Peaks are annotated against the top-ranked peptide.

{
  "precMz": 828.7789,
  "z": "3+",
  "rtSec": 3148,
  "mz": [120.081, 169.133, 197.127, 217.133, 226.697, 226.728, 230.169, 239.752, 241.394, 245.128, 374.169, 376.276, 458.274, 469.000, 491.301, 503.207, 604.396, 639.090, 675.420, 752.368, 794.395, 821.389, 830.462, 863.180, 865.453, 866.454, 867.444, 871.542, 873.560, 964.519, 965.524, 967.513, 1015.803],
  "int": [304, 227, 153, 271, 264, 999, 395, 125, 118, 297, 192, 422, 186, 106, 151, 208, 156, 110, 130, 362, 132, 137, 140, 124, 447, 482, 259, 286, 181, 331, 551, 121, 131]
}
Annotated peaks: y1 +K[TMT6plex] (376.276) | y2 +D (491.301) | y3 +L (604.396) | y4 +A (675.420) | y6 +PV (871.542) | b4 (752.368) | b5 +L (865.453) | b6 +V (964.519) | internal PFE (374.169) | internal PFEE (503.207) | immonium F (120.081) | whole tag (230.169) | b5 isotope (866.454) | b5 2nd isotope (867.444)
Match: [TMT6plex]-YETELVPFEEFPVALDK[TMT6plex] (confidence 99%)
Matched intensity: 49% | Backbone bonds with an ion: 8 of 16 | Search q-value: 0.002 | Precursor neutral mass: 2483.315 Da | Order not fixed by the main ion series: Y1-E4, P7-F11, P12-V13

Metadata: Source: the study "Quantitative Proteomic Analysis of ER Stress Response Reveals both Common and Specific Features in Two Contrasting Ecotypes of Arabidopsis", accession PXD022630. Origin (species): Arabidopsis thaliana. The sample: material: whole seedlings. Proteolysis: trypsin. The measurements used Q Exactive as the mass spectrometer and HCD for fragmentation.